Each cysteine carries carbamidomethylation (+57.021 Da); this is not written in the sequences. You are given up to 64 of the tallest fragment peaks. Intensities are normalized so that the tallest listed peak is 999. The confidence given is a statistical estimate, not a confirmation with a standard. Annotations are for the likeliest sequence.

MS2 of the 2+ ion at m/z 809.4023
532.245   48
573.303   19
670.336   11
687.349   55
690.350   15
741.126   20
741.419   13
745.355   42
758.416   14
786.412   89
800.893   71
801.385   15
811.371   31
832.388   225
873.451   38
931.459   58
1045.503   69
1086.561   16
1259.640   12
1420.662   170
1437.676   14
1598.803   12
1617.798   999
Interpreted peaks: 532.245 -> y4 | 745.355 -> y7 +GGV | 832.388 -> y8 +S | 931.459 -> y9 +V | 1045.503 -> y10 +N | 1259.640 -> y11 +K[hydroxyisobutyryl] | 573.303 -> b4 | 687.349 -> b5 +N | 786.412 -> b6 +V | 873.451 -> b7 +S | 1086.561 -> b10 +GGV | 800.893 -> p-NH3 2+ | 1617.798 -> p
Peptide: VVCK[hydroxyisobutyryl]NVSGGVQNDR
Confidence in the match: 0.40

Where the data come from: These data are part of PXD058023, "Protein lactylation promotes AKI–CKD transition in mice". The specimen is from Mus musculus. Sample details: material: kidney. The proteins were cleaved with trypsin. Measurements were performed with timsTOF Pro as the instrument. Where isotope peaks gave a fragment's charge, it was converted to its singly charged m/z.